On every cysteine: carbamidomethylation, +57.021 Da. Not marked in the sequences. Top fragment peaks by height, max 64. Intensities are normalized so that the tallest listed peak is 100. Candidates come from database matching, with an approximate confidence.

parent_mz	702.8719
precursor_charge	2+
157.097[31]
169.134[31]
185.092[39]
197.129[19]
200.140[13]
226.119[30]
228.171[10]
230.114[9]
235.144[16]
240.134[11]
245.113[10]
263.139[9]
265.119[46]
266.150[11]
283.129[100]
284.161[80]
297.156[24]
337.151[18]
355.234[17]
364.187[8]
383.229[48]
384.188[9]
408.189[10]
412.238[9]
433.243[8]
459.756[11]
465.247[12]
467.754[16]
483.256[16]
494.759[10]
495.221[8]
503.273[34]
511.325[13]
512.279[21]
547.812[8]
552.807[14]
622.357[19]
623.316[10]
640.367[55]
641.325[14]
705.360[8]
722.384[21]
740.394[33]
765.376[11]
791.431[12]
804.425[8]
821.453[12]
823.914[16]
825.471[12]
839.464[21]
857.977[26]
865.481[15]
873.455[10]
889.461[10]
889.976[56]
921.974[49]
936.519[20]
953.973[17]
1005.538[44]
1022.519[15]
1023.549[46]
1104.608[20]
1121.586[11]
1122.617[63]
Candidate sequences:
#1 SPVVKEPQASVYT (confidence 99%)
Modifications: none | Elemental formula: C63H101N15O21 | Theoretical neutral mass: 1403.7296 Da | Precursor error: -0.3 ppm | Bond coverage: 9 of 12 | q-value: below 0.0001 | From protein: Interleukin-3 receptor class 2 subunit beta (Csf2rb2, P26954) | Position in protein: 294-306 | Species: Mus musculus
Assignments:
- 157.10: a2
- 169.13: PV-CO internal
- 185.09: b2
- 197.13: PV internal
- 226.12: PQ internal
- 228.17: VK internal
- 235.14: VY-CO internal
- 263.14: VY internal
- 265.12: y2-H2O
- 266.15: b3-H2O
- 283.13: y2
- 284.16: b3
- 297.16: PQA internal
- 355.23: a4
- 364.19: y3-H2O
- 383.23: b4
- 384.19: PQAS internal
- 433.24: b8^2+
- 459.76: b9-H2O^2+
- 483.26: KEPQ internal
- 503.27: b10-H2O^2+
- 511.33: b5
- 512.28: b10^2+
- 552.81: b11-H2O^2+
- 622.36: b6-H2O
- 640.37: b6
- 765.38: y7
- 865.48: b8
- 936.52: b9
- 1005.54: b10-H2O
- 1022.52: y9
- 1023.55: b10
- 1104.61: b11-H2O
- 1121.59: y10
- 1122.62: b11

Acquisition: No enzymatic digestion preceded the measurement of these peptides. Data acquired on Q Exactive.